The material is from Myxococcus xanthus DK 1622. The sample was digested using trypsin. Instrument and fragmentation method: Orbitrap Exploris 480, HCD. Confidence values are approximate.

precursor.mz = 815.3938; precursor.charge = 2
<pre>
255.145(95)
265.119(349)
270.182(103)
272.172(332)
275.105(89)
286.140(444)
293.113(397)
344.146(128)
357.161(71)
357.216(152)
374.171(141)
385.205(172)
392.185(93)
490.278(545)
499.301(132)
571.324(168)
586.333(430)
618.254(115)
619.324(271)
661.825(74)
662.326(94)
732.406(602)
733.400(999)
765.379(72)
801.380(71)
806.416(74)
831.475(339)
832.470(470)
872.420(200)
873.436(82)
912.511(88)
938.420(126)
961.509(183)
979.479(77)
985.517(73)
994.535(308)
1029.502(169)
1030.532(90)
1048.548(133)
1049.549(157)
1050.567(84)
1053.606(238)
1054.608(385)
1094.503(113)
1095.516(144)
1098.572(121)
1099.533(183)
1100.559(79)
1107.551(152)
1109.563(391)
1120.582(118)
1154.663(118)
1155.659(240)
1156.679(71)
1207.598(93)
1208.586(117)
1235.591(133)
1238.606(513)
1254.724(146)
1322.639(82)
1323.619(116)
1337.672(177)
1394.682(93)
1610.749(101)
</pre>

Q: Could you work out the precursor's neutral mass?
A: Subtract 1.00728 from the m/z and multiply the result by 2: 1628.773 Da.

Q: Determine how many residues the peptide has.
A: 13 residues.

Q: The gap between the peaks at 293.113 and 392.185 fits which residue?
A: The separation is 99.072, consistent with valine (V) at residue mass 99.068.

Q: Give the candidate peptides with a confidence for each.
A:
1. EYVEDYVLEPFAR (confidence 99%)

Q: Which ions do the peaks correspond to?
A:
490.278 y4
619.324 y5
732.406 y6
831.475 y7
994.535 y8
1109.563 y9
1238.606 y10
1337.672 y11
293.113 b2
392.185 b3
275.105 b2-H2O
374.171 b3-H2O
265.119 a2
344.146 int VED
Apparently also in the isolation window: DLGVVQDHETLDASEVFSNLPR, charge 3, m/z 814.40; its peaks: y2 272.172, b3 286.140, y4 499.301, y5 586.333, y6 733.400, y7 832.470, y8 961.509, y9 1048.548, b11 1207.598